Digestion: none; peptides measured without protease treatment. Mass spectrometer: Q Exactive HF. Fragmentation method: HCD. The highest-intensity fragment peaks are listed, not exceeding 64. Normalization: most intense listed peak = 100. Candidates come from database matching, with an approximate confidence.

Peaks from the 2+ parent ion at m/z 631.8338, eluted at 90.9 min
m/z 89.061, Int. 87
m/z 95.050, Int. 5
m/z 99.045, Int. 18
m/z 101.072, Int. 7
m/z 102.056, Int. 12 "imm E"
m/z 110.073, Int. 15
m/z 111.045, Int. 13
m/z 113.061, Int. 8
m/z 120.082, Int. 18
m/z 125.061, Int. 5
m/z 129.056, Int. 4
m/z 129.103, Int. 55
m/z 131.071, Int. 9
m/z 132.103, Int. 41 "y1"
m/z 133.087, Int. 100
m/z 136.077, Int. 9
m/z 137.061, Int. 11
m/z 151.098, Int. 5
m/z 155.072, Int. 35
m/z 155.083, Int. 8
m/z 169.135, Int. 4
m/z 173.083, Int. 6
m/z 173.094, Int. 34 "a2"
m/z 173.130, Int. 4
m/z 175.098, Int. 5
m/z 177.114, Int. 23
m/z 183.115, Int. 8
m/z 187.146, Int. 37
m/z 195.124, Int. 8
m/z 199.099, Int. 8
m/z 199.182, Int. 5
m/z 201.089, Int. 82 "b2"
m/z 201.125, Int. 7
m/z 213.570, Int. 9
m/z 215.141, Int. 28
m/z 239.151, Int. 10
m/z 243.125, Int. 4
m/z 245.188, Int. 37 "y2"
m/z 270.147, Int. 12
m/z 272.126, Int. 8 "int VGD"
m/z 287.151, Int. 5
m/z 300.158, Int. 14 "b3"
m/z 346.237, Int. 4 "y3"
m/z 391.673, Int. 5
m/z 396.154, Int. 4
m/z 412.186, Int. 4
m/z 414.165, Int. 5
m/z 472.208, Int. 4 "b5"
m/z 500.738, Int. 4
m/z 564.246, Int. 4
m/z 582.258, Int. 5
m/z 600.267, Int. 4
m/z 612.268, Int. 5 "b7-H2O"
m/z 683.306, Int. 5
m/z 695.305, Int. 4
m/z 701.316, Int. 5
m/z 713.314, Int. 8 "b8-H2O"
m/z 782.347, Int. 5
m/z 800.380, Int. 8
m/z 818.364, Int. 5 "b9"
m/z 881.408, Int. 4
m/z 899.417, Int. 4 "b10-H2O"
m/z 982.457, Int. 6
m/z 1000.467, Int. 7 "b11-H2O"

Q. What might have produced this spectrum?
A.
1. AEVGDGTTSVTLL, probability 0.99

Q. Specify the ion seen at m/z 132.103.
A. m/z 132.103 is identified as y1, representing the last residue (L), charge 1+.